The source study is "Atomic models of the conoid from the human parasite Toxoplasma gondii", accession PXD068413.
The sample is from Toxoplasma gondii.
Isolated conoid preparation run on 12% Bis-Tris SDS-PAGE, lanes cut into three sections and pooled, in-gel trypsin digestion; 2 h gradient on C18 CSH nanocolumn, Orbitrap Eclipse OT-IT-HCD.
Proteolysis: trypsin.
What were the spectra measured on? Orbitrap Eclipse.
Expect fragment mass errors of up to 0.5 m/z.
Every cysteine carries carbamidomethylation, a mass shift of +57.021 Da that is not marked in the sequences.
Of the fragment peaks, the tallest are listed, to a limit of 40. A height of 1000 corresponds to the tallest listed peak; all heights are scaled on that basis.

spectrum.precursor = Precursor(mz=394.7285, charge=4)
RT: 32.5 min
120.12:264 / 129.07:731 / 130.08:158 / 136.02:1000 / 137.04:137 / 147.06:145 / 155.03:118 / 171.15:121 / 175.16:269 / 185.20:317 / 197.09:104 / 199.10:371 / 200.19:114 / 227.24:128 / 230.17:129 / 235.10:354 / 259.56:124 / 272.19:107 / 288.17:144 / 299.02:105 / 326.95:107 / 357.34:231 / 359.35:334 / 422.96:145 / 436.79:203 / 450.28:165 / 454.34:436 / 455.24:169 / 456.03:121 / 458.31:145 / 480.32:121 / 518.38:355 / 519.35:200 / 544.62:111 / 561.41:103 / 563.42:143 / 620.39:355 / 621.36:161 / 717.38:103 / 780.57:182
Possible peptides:
#1 YVLLKDPTKPVM[Oxidation]R (probable)
Formula: C72H122N18O19S; Theoretical neutral mass: 1574.8854 Da; Precursor error: -0.3 ppm; Taxon: Toxoplasma gondii; Precursor neutral mass: 1574.885 Da; Order taken from the database: Y1-L4, P7-K9, P10-M12
Ions assigned:
120.12:264 (n/a) / 129.07:731 (n/a) / 130.08:158 (n/a) / 136.02:1000 (imm Y) / 137.04:137 (n/a) / 147.06:145 (n/a) / 155.03:118 (n/a) / 171.15:121 (n/a) / 175.16:269 (y1) / 185.20:317 (n/a) / 197.09:104 (n/a) / 199.10:371 (n/a) / 200.19:114 (n/a) / 227.24:128 (n/a) / 230.17:129 (n/a) / 235.10:354 (a2) / 259.56:124 (n/a) / 272.19:107 (n/a) / 288.17:144 (n/a) / 299.02:105 (n/a) / 326.95:107 (n/a) / 357.34:231 (n/a) / 359.35:334 (n/a) / 422.96:145 (y7^2) / 436.79:203 (n/a) / 450.28:165 (n/a) / 454.34:436 (n/a) / 455.24:169 (n/a) / 456.03:121 (n/a) / 458.31:145 (n/a) / 480.32:121 (y8^2) / 518.38:355 (y4) / 519.35:200 (n/a) / 544.62:111 (y9^2) / 561.41:103 (n/a) / 563.42:143 (n/a) / 620.39:355 (n/a) / 621.36:161 (n/a) / 717.38:103 (n/a) / 780.57:182 (n/a)